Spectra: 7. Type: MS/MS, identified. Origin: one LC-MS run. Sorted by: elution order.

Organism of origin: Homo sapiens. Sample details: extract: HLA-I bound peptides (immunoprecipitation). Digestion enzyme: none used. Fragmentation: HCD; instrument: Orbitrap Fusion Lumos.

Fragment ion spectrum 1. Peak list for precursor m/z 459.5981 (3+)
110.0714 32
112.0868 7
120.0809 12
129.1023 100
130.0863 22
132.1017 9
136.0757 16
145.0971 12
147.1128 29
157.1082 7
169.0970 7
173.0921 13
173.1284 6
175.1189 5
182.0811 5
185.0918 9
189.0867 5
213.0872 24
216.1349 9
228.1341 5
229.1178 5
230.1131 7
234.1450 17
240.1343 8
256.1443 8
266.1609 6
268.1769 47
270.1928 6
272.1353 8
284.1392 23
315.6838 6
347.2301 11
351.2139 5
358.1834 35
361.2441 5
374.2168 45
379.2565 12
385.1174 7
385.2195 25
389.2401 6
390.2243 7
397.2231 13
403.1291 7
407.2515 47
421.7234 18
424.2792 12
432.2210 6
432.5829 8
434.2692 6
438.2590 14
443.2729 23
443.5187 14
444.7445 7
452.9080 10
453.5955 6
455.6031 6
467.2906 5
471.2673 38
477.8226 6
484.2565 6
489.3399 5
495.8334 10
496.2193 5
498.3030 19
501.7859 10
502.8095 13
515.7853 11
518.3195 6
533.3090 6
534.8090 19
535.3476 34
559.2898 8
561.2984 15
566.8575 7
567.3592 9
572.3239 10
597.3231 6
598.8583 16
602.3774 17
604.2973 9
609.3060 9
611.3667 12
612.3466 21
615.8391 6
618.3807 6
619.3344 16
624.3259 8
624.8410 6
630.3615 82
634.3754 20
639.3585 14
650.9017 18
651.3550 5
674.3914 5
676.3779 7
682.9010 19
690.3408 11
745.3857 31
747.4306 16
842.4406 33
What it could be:
1. RIHKPDPWLSK (0.99)
Calculated mass: 1375.7725 Da; Precursor error: +0.0 ppm; Precursor neutral mass: 1375.772 Da
Assignments:
147.1128 y1+
234.1450 y2+
347.2301 y3+
533.3090 y4+
630.3615 y5+
315.6838 y5++
745.3857 y6+
842.4406 y7+
421.7234 y7++
270.1928 b2+
407.2515 b3+
535.3476 b4+
268.1769 b4++
747.4306 b6+
374.2168 b6++
515.7853 b8++
572.3239 b9++
615.8391 b10++
129.1023 y1-H2O+
130.0863 y1-NH3+
216.1349 y2-H2O+
612.3466 y5-H2O+
389.2401 b3-H2O+
390.2243 b3-NH3+
518.3195 b4-NH3+
379.2565 a3+
453.5955 precursor-H2O+++
397.2231 int(PWL)
484.2565 int(PWLS)
496.2193 int(PDPW)
609.3060 int(PDPWL)
110.0714 imm(H)
112.0868 imm(R-NH3)

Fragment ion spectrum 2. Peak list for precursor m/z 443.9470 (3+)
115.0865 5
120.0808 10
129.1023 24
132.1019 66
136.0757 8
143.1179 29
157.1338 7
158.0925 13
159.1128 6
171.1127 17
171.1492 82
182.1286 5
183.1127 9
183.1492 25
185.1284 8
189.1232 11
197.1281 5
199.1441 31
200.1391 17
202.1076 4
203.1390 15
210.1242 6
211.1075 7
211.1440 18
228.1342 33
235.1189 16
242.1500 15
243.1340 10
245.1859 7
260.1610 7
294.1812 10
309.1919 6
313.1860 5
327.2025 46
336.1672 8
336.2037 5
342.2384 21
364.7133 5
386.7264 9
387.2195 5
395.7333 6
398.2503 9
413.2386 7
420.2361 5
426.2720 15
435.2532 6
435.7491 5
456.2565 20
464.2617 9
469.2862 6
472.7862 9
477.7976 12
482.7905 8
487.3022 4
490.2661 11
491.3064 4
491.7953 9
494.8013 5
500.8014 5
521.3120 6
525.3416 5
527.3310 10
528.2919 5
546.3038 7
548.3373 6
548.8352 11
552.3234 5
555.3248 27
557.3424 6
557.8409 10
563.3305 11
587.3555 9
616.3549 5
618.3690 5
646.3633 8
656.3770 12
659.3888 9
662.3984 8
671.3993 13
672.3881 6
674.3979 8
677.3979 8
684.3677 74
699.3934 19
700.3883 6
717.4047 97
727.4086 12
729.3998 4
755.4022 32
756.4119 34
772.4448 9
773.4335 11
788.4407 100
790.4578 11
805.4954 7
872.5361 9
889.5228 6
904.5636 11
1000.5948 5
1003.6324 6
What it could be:
1. VVQVVKPHTPLI (0.99)
Calculated mass: 1328.8180 Da; Precursor error: +0.9 ppm; Precursor neutral mass: 1328.819 Da
Assignments:
132.1019 y1+
245.1859 y2+
342.2384 y3+
677.3979 y6+
805.4954 y7+
904.5636 y8+
1003.6324 y9+
199.1441 b2+
327.2025 b3+
426.2720 b4+
525.3416 b5+
494.8013 b9++
659.3888 y6-H2O+
557.3424 y10-H2O++
557.8409 y10-NH3++
309.1919 b3-H2O+
171.1492 a2+
336.1672 int(PHT)
464.2617 int(KPHT)
546.3038 int(PHTPL)

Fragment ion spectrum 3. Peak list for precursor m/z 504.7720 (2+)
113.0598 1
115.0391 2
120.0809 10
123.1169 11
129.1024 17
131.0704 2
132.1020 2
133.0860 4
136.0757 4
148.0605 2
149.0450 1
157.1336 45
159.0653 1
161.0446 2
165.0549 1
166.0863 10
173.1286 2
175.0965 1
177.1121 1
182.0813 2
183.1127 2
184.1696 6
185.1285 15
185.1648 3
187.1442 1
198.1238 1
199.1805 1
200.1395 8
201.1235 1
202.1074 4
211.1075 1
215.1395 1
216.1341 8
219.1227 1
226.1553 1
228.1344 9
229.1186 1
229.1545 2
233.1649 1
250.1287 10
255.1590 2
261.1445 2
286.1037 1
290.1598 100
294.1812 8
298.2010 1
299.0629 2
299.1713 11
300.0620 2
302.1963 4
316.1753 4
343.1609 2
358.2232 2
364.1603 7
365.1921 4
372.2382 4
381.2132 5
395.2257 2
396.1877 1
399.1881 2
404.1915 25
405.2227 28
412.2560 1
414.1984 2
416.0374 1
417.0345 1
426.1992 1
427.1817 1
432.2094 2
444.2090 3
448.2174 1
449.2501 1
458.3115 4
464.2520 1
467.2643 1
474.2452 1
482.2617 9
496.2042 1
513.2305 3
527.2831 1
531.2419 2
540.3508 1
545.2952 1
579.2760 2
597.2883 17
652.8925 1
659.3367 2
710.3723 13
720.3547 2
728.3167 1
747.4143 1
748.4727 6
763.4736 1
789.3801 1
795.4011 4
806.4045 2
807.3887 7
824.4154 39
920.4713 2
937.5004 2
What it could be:
1. ALNLDTSKF (0.99)
Calculated mass: 1007.5288 Da; Precursor error: +0.7 ppm; Precursor neutral mass: 1007.529 Da
Assignments:
166.0863 y1+
294.1812 y2+
381.2132 y3+
482.2617 y4+
597.2883 y5+
710.3723 y6+
824.4154 y7+
937.5004 y8+
185.1285 b2+
299.1713 b3+
412.2560 b4+
527.2831 b5+
464.2520 y4-H2O+
579.2760 y5-H2O+
806.4045 y7-H2O+
807.3887 y7-NH3+
920.4713 y8-NH3+
395.2257 b4-NH3+
157.1336 a2+
198.1238 int(SK-H2O)
200.1395 int(LN-CO)
201.1235 int(LD-CO)
216.1341 int(SK)
228.1344 int(LN)
229.1186 int(LD)
343.1609 int(NLD)
432.2094 int(DTSK)
444.2090 int(NLDT)
120.0809 imm(F)

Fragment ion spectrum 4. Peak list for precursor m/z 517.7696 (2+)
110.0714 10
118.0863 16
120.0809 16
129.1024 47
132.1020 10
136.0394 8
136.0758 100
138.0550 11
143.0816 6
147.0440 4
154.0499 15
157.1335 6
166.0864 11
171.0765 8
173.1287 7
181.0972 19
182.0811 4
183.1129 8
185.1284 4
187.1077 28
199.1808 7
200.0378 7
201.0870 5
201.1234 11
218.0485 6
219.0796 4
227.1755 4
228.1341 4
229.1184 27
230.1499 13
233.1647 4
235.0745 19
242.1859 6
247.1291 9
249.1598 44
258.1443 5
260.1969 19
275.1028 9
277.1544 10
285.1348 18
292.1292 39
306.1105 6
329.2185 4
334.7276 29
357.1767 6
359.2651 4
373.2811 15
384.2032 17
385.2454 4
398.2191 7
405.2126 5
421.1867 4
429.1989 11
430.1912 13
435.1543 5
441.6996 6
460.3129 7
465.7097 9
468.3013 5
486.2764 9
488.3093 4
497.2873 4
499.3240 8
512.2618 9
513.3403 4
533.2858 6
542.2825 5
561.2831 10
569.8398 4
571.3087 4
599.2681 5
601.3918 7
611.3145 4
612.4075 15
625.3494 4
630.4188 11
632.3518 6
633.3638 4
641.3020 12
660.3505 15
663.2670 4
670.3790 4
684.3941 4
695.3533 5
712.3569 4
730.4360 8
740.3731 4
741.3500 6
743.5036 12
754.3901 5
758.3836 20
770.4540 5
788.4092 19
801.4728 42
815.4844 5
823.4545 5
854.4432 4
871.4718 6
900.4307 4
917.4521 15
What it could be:
1. YLFHVQEV (0.99)
Calculated mass: 1033.5233 Da; Precursor error: +1.3 ppm; Precursor neutral mass: 1033.525 Da
Assignments:
118.0863 y1+
247.1291 y2+
611.3145 y5+
758.3836 y6+
871.4718 y7+
277.1544 b2+
561.2831 b4+
660.3505 b5+
788.4092 b6+
917.4521 b7+
229.1184 y2-H2O+
357.1767 y3-H2O+
740.3731 y6-H2O+
741.3500 y6-NH3+
854.4432 y7-NH3+
900.4307 b7-NH3+
249.1598 a2+
533.2858 a4+
632.3518 a5+
384.2032 int(FHV)
398.2191 int(LFH)
497.2873 int(LFHV)
512.2618 int(FHVQ)
110.0714 imm(H)
120.0809 imm(F)
136.0758 imm(Y)
Likely interfering peptide: SM[Oxidation]AELDIKL, charge 2, m/z 518.27; its peaks: y1+ 132.1020, b2+ 235.0745, y2+ 260.1969, b3+ 306.1105, y3+ 373.2811, b4+ 435.1543, y4+ 488.3093, y5+ 601.3918, b6+ 663.2670, y6+ 730.4360, y7+ 801.4728

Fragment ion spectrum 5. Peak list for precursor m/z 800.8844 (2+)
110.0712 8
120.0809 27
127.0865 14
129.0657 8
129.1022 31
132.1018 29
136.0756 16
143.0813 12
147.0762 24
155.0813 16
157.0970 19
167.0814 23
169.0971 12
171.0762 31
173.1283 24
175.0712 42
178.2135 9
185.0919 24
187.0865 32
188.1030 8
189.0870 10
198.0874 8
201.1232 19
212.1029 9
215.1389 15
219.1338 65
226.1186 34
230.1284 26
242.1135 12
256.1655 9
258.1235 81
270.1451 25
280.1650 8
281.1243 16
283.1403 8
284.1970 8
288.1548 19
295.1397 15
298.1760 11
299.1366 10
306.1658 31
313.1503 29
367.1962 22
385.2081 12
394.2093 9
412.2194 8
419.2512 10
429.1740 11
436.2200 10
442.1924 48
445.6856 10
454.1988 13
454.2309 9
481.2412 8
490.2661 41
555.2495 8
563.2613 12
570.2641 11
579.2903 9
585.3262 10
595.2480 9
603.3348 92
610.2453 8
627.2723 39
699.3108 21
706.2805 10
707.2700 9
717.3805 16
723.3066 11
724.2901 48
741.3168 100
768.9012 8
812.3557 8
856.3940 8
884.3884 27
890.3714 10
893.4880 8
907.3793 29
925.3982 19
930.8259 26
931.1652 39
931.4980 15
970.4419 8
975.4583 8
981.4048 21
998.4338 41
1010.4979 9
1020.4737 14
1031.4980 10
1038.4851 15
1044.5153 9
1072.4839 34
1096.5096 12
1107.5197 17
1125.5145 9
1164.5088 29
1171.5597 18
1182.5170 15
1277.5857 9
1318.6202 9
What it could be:
1. AWPSQEGQNPSLSSI (0.99)
Calculated mass: 1599.7529 Da; Precursor error: +0.8 ppm; Precursor neutral mass: 1599.754 Da
Assignments:
132.1018 y1+
219.1338 y2+
306.1658 y3+
419.2512 y4+
603.3348 y6+
717.3805 y7+
1031.4980 y10+
258.1235 b2+
570.2641 b5+
699.3108 b6+
884.3884 b8+
998.4338 b9+
1182.5170 b11+
201.1232 y2-H2O+
288.1548 y3-H2O+
585.3262 y6-H2O+
981.4048 b9-NH3+
1164.5088 b11-H2O+
1277.5857 b12-H2O+
230.1284 a2+
856.3940 a8+
970.4419 a9+
280.1650 int(PSL-H2O)
281.1243 int(NPS-H2O)
295.1397 int(PSQ-H2O)
298.1760 int(PSL)
299.1366 int(NPS)
313.1503 int(PSQ)
385.2081 int(PSLS)
412.2194 int(NPSL)
429.1740 int(EGQN)
442.1924 int(PSQE)
627.2723 int(PSQEGQ)

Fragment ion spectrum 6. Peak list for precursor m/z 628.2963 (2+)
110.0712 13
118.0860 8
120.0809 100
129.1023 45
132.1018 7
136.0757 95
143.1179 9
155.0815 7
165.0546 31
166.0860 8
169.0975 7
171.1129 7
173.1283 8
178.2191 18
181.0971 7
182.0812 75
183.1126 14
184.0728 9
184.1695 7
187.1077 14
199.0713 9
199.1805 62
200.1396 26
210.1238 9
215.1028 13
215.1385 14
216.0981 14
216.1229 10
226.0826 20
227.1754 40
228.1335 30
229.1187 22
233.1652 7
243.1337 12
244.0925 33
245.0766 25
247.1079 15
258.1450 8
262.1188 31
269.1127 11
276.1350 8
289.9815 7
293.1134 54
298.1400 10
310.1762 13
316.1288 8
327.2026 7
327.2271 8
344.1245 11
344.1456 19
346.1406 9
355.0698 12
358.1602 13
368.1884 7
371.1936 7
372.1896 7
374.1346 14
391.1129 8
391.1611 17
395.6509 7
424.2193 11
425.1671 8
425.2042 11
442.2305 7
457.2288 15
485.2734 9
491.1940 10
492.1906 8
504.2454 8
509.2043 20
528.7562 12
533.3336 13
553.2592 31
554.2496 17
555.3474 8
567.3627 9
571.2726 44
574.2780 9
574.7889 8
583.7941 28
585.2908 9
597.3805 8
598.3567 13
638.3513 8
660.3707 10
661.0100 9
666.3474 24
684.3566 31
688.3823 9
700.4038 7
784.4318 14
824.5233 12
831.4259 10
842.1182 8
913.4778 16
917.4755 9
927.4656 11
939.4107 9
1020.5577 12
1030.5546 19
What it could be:
1. QVVDEIFNEY (0.99)
Calculated mass: 1254.5768 Da; Precursor error: +1.0 ppm; Precursor neutral mass: 1254.578 Da
Assignments:
182.0812 y1+
425.1671 y3+
228.1335 b2+
327.2026 b3+
442.2305 b4+
571.2726 b5+
684.3566 b6+
831.4259 b7+
293.1134 y2-H2O+
210.1238 b2-H2O+
310.1762 b3-NH3+
424.2193 b4-H2O+
425.2042 b4-NH3+
553.2592 b5-H2O+
554.2496 b5-NH3+
666.3474 b6-H2O+
927.4656 b8-H2O+
200.1396 a2+
344.1456 int(VDE)
358.1602 int(DEI)
391.1611 int(FNE)
457.2288 int(VDEI)
504.2454 int(EIFN)
120.0809 imm(F)
136.0757 imm(Y)

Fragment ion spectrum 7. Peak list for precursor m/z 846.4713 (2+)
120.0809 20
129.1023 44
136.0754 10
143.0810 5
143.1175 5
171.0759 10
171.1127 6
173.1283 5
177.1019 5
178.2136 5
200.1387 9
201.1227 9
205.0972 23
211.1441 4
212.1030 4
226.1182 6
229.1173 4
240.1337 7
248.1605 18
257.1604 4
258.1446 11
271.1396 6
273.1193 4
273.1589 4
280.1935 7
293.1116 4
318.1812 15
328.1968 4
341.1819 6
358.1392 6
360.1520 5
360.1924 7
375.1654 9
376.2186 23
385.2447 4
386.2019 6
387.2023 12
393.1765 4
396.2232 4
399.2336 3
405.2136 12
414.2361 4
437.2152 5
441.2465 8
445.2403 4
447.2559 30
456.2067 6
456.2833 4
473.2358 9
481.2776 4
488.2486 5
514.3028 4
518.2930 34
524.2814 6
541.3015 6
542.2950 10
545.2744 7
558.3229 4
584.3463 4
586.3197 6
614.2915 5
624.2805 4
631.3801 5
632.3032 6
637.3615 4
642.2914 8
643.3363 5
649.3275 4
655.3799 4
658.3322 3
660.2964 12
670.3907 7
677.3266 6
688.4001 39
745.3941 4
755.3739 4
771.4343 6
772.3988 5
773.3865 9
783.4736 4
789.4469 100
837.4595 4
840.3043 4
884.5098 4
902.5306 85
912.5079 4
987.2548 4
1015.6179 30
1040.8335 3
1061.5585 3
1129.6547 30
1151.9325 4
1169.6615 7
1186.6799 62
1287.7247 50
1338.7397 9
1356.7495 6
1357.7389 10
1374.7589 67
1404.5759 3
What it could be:
1. FGISTGNLITGLAAGAKT (0.99)
Calculated mass: 1690.9254 Da; Precursor error: +1.6 ppm; Precursor neutral mass: 1690.928 Da
Assignments:
248.1605 y2+
376.2186 y4+
447.2559 y5+
518.2930 y6+
631.3801 y7+
688.4001 y8+
789.4469 y9+
902.5306 y10+
1015.6179 y11+
1129.6547 y12+
1186.6799 y13+
1287.7247 y14+
1374.7589 y15+
205.0972 b2+
318.1812 b3+
405.2136 b4+
677.3266 b7+
1061.5585 b11+
670.3907 y8-H2O+
771.4343 y9-H2O+
1169.6615 y13-NH3+
1356.7495 y15-H2O+
1357.7389 y15-NH3+
387.2023 b4-H2O+
488.2486 b5-H2O+
545.2744 b6-H2O+
660.2964 b7-NH3+
772.3988 b8-H2O+
773.3865 b8-NH3+
177.1019 a2+
649.3275 a7+
837.4595 precursor-H2O++
143.0810 int(AA)
143.1175 int(GI-CO)
171.1127 int(GI)
173.1283 int(IS-CO)
200.1387 int(AK)
201.1227 int(IS)
240.1337 int(GIS-H2O)
257.1604 int(GAK)
258.1446 int(GIS)
271.1396 int(AAGA)
273.1193 int(TGN)
328.1968 int(AGAK)
360.1520 int(STGN)
385.2447 int(LITG)
386.2019 int(TGNL)
120.0809 imm(F)